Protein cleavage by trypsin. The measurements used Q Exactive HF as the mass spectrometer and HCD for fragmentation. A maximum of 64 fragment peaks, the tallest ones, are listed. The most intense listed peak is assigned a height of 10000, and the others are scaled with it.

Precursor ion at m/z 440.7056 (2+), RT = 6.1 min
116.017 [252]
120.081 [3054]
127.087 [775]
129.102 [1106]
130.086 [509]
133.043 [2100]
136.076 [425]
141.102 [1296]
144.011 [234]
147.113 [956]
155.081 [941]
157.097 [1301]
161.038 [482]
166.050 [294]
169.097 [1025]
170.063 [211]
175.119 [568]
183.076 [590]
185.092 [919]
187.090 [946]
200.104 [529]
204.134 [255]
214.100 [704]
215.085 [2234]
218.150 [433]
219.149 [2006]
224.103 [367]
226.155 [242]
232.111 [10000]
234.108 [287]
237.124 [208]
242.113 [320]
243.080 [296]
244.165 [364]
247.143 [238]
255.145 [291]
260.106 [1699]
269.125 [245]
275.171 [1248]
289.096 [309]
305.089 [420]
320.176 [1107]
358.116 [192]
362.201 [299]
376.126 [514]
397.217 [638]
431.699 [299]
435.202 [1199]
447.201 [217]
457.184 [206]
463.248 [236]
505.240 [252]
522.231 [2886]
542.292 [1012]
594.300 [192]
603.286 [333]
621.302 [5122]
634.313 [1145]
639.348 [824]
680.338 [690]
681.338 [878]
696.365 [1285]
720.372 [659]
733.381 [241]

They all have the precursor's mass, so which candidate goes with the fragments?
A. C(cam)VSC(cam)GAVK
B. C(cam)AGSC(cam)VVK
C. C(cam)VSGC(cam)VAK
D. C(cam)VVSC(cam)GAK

Answer: D

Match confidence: 99%
Interpreted peaks:
  129.10 y1-H2O
  130.09 y1-NH3
  133.04 a1
  147.11 y1
  218.15 y2
  232.11 a2
  260.11 b2
  275.17 y3
  289.10 internal C(cam)GA
  305.09 internal SC(cam)G
  376.13 internal SC(cam)GA
  431.70 precursor-H2O++
  435.20 y4
  522.23 y5
  603.29 y6-H2O
  621.30 y6
  720.37 y7